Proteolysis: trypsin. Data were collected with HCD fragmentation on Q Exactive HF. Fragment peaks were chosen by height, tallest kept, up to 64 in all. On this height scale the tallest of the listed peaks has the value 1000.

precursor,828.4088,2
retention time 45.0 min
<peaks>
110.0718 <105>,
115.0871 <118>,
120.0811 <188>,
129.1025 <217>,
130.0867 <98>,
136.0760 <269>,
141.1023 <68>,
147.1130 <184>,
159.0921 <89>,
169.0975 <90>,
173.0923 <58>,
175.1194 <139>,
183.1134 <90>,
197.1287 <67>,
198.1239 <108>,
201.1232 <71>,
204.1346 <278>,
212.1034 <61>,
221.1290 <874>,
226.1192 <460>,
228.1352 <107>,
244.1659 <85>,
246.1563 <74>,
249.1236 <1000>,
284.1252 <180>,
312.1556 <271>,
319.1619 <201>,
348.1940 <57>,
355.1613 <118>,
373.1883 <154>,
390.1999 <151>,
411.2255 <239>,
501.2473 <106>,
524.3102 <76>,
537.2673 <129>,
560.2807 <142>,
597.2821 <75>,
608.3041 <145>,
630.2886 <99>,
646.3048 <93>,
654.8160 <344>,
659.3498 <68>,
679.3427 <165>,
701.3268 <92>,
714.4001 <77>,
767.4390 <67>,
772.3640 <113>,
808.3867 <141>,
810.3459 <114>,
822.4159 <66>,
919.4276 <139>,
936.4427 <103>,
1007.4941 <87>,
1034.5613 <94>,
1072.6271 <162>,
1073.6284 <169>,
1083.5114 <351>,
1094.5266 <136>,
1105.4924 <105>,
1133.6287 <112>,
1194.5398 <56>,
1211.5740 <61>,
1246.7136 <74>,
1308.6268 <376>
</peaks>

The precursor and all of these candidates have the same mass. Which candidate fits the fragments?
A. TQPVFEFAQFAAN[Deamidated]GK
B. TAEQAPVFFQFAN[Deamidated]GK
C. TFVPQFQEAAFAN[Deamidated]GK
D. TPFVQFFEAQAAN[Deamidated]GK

Selected: C, TFVPQFQEAAFAN[Deamidated]GK.

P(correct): 99%
Peaks accounted for:
249.1236	b2
221.1290	a2
226.1192	internal PQ
1308.6268	y12
1083.5114	y10
654.8160	y12²⁺
204.1346	y2
129.1025	y1-H2O
319.1619	y3
120.0811	imm F
147.1130	y1
679.3427	y7
373.1883	internal PQF
390.1999	y4
608.3041	y6
808.3867	y8
537.2673	y5
198.1239	internal PQ-CO
501.2473	internal PQFQ
936.4427	y9
630.2886	internal PQFQE
130.0867	y1-NH3
646.3048	y12-NH3²⁺
701.3268	internal PQFQEA
597.2821	y11-H2O²⁺
197.1287	internal VP
1211.5740	y11
348.1940	b3
1194.5398	y11-NH3